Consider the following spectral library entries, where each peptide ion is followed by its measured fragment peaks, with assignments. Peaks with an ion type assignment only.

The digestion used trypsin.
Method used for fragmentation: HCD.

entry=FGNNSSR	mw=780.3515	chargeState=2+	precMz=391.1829
| Mass | Abund | label |
| ----- | ----- | ----- |
| 120.080 | 999 | imm. F |
| 158.091 | 105 | y1-NH3 |
| 175.118 | 441 | y1 |
| 177.102 | 114 | a2 |
| 205.097 | 78 | b2 |
| 223.108 | 70 | y4-H2O²⁺ |
| 262.150 | 94 | y2 |
| 349.185 | 106 | y3 |
| 463.227 | 186 | y4 |
| 577.263 | 429 | y5 |
| 617.263 | 194 | y6-NH3 |
| 634.289 | 617 | y6 |
//
Confidence: 99%

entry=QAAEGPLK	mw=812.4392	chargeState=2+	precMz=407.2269
| Mass | Abund | label |
| ----- | ----- | ----- |
| 84.044 | 32 | imm. E-H2O |
| 84.080 | 145 | imm. K-NH3 |
| 86.096 | 227 | imm. L/I |
| 101.070 | 41 | a1 |
| 102.054 | 45 | imm. E |
| 127.086 | 24 | int. GP-CO |
| 129.102 | 370 | y1-H2O |
| 130.086 | 314 | y1-NH3 |
| 143.081 | 23 | int. AA |
| 147.112 | 999 | y1 |
| 155.081 | 121 | int. GP |
| 172.108 | 30 | a2 |
| 182.091 | 61 | b2-H2O |
| 183.076 | 37 | b2-NH3 |
| 201.086 | 57 | int. AE |
| 254.112 | 26 | b3-NH3 |
| 260.196 | 43 | y2 |
| 268.165 | 24 | int. GPL |
| 357.250 | 29 | y3 |
| 382.174 | 38 | b4-H2O |
| 398.221 | 203 | prec-H2O²⁺ |
| 414.270 | 205 | y4 |
| 439.194 | 128 | b5-H2O |
| 525.297 | 61 | y5-H2O |
| 536.244 | 44 | b6-H2O |
| 543.314 | 70 | y5 |
| 614.347 | 107 | y6 |
| 649.332 | 52 | b7-H2O |
| 685.387 | 30 | y7 |
//
Confidence: 99%

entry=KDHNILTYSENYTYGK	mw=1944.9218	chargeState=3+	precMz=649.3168
| Mass | Abund | label |
| ----- | ----- | ----- |
| 129.101 | 510 | y1-H2O |
| 136.074 | 999 | imm. Y |
| 147.112 | 438 | y1 |
| 204.132 | 211 | y2 |
| 304.662 | 226 | b5²⁺ |
| 361.205 | 244 | b6²⁺ |
| 367.200 | 376 | y3 |
| 402.718 | 247 | b7-H2O²⁺ |
| 468.244 | 401 | y4 |
| 528.263 | 268 | b9-NH3²⁺ |
| 608.309 | 391 | b5 |
| 631.303 | 883 | y5 |
| 721.392 | 439 | b6 |
| 745.341 | 426 | y6 |
| 822.434 | 415 | b7 |
| 874.401 | 369 | y7 |
| 961.425 | 894 | y8 |
| 1124.490 | 309 | y9 |
| 1225.537 | 408 | y10 |
//
Confidence: 99%